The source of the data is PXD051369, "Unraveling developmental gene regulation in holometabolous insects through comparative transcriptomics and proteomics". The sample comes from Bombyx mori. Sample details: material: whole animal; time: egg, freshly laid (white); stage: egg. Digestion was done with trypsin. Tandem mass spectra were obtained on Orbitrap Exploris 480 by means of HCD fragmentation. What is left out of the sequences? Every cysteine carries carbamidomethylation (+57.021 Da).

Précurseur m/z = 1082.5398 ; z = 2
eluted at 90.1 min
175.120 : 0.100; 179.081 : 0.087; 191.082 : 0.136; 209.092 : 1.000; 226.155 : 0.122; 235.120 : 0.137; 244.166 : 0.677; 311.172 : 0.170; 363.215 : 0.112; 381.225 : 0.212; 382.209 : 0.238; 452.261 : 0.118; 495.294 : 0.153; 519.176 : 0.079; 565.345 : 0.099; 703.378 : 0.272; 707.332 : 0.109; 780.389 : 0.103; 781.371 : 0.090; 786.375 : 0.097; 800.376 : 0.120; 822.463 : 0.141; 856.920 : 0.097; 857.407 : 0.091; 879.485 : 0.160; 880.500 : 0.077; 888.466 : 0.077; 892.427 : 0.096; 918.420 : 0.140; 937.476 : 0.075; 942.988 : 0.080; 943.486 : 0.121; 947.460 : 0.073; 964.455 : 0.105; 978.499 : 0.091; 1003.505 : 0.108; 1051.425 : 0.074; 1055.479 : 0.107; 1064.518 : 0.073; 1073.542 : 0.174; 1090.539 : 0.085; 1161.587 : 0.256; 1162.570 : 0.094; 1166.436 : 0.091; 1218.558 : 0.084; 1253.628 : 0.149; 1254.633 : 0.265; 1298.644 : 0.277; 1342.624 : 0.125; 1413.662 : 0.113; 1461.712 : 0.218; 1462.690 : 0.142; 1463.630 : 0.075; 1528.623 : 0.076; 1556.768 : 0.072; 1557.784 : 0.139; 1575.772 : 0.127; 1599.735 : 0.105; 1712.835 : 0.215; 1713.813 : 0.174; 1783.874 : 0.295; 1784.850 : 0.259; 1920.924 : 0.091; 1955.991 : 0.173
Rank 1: not identified
Precursor neutral mass: 2163.065 Da